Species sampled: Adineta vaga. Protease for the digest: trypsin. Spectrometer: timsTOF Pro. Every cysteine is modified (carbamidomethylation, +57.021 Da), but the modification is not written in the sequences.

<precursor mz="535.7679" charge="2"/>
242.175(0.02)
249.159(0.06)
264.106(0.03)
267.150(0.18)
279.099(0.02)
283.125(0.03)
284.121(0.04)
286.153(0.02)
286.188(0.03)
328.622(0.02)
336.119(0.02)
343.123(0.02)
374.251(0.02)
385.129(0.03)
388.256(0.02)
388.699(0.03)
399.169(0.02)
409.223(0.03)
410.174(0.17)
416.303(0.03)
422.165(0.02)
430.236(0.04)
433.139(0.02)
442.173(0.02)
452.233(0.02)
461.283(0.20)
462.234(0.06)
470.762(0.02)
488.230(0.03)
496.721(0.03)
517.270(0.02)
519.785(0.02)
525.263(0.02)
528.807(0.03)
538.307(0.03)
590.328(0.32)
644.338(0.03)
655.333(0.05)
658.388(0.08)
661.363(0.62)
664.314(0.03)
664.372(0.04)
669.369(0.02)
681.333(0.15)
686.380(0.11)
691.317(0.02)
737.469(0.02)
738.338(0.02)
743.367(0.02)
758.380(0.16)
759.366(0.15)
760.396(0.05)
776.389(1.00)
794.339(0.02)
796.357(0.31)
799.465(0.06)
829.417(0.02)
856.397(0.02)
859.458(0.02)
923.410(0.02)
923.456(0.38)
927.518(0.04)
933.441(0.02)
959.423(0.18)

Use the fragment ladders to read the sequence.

The uncharged mass of the precursor at m/z 535.7679 (2+) is 1069.521 Da.

Beginning at water plus a proton (19.018), read the y ions from the C-terminus:
y(n) 374.251: +355.233 = a gap, not read here
y(n) 461.283: +87.032 = S
y(n) 590.328: +129.045 = E
y(n) 661.363: +71.035 = A
y(n) 776.389: +115.026 = D
y(n) 923.456: +147.067 = F
The last y ion falls 147.07 short of MH+, which corresponds to F

Result: FFDAES{355.233}, incomplete where a mass is shown.

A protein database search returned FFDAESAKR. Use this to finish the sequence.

The gap of 355.233 is AKR, calculated 355.233.
Peptide mass: 1069.519 Da (calculated).

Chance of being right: 99%
Fragment annotation: 776.389: y7 | 661.363: y6 | 923.456: y8 | 590.328: y5 | 461.283: y4 | 267.150: a2 | 410.174: b3 | 758.380: y7-18 | 759.366: y7-17 | 462.234: y8^2 | 388.699: y7^2 | 644.338: y6-17 | 286.188: y2-17 | 374.251: y3